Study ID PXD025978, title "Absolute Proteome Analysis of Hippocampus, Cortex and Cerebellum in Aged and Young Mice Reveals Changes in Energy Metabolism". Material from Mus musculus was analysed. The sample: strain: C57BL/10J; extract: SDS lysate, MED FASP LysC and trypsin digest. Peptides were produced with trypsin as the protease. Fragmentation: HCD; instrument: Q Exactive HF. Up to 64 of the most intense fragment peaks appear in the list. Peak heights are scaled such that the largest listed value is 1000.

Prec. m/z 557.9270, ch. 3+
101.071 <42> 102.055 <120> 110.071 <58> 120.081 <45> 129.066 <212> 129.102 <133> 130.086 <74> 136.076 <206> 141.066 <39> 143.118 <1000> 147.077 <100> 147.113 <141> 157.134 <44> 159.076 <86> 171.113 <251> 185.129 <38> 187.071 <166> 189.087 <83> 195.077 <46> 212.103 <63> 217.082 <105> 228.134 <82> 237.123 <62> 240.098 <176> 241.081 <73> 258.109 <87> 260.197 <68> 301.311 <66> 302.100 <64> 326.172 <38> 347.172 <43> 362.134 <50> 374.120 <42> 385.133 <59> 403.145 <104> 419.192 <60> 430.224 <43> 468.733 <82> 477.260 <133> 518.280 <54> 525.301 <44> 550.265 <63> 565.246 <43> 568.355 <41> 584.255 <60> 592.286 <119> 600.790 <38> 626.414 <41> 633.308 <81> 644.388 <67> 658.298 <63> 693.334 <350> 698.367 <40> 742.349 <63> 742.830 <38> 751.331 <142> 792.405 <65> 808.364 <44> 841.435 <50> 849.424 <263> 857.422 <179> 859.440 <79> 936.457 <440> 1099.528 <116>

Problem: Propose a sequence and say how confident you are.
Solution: GLGEDTYSGVTDCARK
Confidence: high, 99%

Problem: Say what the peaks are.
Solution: imm. E 102.06, y1-H2O+ 129.10, y1-NH3+ 130.09, imm. Y 136.08, a2+ 143.12, y1+ 147.11, internal-GE-CO 159.08, b2+ 171.11, internal-GE 187.07, internal-DT-CO 189.09, internal-DT 217.08, b3+ 228.13, internal-GED 302.10, y6++ 347.17, internal-GEDT 403.15, y9++ 468.73, y4+ 477.26, y10++ 550.27, y5+ 592.29, y11++ 600.79, y12++ 658.30, y6+ 693.33, y14++ 751.33, y7+ 792.41, y8+ 849.42, y9+ 936.46, y10+ 1099.53

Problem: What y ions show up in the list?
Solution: y1, y4, y5, y6, y7, y8, y9, y10, y11, y12 and y14.